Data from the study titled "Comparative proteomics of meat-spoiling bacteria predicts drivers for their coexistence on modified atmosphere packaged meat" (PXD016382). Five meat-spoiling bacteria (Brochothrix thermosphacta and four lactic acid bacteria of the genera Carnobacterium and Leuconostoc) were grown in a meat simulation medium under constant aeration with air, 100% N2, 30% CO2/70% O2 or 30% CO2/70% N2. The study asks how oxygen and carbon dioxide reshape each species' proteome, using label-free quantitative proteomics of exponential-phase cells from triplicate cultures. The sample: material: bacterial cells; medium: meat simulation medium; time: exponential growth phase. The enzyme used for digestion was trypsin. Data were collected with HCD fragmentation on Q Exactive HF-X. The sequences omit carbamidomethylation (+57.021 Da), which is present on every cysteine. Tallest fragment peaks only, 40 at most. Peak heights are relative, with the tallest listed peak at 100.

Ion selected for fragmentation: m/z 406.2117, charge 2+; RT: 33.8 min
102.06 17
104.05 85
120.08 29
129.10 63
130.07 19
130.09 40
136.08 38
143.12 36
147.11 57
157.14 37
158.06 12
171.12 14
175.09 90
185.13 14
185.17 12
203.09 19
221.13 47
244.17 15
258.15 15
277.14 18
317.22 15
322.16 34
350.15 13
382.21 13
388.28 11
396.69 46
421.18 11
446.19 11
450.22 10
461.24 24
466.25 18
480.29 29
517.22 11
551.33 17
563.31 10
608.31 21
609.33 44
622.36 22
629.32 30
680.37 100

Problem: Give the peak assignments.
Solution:
m/z 102.06: imm. E
m/z 104.05: imm. M
m/z 129.10: y1-H2O+
m/z 130.09: y1-NH3+
m/z 136.08: imm. Y
m/z 143.12: internal GI-CO
m/z 147.11: y1+
m/z 171.12: internal GI
m/z 175.09: a2+
m/z 203.09: b2+
m/z 317.22: y3+
m/z 421.18: internal AEYG
m/z 480.29: y4+
m/z 609.33: y5+
m/z 680.37: y6+

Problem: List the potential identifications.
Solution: MAEYGIK - 0.99

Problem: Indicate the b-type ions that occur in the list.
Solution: b2.